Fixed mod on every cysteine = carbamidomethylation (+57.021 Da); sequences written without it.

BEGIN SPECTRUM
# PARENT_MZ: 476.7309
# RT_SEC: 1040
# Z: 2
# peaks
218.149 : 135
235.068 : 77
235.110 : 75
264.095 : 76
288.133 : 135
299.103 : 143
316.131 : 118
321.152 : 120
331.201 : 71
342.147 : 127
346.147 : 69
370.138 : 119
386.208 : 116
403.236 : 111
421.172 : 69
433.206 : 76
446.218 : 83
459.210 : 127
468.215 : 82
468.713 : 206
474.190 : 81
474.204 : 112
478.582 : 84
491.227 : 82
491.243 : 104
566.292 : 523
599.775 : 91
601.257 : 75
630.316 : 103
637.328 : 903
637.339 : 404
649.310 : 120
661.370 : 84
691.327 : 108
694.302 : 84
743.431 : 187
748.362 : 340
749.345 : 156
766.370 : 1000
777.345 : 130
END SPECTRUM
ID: WEAYGQAK (99%)
Precursor mass error: +2.3 ppm | Bond coverage: 4 of 7 | Source protein: Probable oxidoreductase (CCNA_00403, A0A0H3C6R5) | Residues: 188-195 | Observed mass: 951.447 Da
Assigned peaks: y7 (766.370) | y6 (637.328) | y5 (566.292) | y7-18 (748.362) | y7-17 (749.345) | y2 (218.149) | a2 (288.133) | b2 (316.131) | prec-17(2+) (468.215) | internal EAYG (421.172)

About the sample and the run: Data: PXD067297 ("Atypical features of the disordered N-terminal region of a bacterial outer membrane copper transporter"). The sample was prepared from Caulobacter vibrioides NA1000. Sample details: strain: NA1000; medium: PYE. The proteins underwent trypsin digestion. Acquisition was done on timsTOF Pro.